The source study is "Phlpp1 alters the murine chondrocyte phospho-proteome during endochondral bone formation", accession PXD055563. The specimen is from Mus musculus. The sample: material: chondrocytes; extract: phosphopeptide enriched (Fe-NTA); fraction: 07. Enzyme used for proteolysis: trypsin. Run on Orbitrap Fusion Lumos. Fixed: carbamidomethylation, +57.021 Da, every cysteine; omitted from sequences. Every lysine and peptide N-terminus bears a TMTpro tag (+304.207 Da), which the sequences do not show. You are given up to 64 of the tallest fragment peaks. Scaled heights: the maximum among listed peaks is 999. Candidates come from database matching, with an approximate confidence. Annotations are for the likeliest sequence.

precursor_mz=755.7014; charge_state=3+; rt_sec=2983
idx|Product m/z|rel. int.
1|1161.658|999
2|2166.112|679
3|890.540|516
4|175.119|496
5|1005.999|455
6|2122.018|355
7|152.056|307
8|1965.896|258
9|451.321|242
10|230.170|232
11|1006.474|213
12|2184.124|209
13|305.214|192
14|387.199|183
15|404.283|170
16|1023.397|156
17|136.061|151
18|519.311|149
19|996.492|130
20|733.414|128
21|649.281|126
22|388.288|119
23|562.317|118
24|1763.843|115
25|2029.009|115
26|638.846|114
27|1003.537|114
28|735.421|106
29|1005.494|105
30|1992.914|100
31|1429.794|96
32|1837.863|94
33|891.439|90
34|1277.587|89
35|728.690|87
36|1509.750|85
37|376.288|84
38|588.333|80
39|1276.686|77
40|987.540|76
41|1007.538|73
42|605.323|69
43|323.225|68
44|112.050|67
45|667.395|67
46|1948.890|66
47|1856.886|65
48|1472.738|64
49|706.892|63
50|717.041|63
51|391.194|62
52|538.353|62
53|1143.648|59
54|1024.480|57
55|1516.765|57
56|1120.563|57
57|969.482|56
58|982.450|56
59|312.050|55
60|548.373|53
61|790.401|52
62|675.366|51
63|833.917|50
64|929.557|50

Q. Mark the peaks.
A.
mz,ion
175.119,y1 +R
387.199,y3 +PD
890.540,y5 +AK
1161.658,y8 +GVD
1276.686,y9 +D
638.846,y9++
790.401,y12++ +SSE
404.283,b1 +V
519.311,b2 +D
1143.648,y8-H2O
1763.843,y14-H3PO4
588.333,b3-H3PO4
675.366,b4-H3PO4
891.439,b6-H3PO4
1006.474,b7-H3PO4
1277.587,b10-H3PO4
376.288,a1
305.214,intact tag

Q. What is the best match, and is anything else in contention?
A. VDS(+79.97)SSEDGVDAKPDR (prob. 0.90)